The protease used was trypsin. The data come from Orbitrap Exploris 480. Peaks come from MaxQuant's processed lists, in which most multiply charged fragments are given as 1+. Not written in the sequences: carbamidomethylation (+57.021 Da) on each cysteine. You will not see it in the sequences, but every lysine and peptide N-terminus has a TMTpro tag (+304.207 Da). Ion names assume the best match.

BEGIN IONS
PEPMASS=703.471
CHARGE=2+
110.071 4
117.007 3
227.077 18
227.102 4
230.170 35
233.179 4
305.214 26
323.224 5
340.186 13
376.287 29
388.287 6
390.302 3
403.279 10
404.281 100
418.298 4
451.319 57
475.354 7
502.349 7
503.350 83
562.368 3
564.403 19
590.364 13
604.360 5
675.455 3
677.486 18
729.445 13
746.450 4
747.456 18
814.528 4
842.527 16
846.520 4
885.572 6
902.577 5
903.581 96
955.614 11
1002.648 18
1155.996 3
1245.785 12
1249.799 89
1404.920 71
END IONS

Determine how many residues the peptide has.
7 residues.

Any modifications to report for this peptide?
The answer is no.

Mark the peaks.
ion	m/z
y1+	451.32
y2+	564.40
y3+	677.49
y5+	903.58
y6+	1002.65
b1+	404.28
b2+	503.35
b4+	729.45
b5+	842.53
b6+	955.61
y5-H2O+	885.57
a1+	376.29
a2+	475.35
a5+	814.53
internal PE	227.10
internal PEL	340.19
tag ion	305.21

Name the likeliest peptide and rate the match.
1. VVPELIK [probable]

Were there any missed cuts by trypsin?
It has none.

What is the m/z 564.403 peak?
m/z: 564.403 | Ion: y2+ | Description: the last 2 residues (IK), charge 1+

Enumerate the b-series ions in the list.
b1, b2, b4, b5 and b6.

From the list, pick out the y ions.
y1, y2, y3, y5 and y6.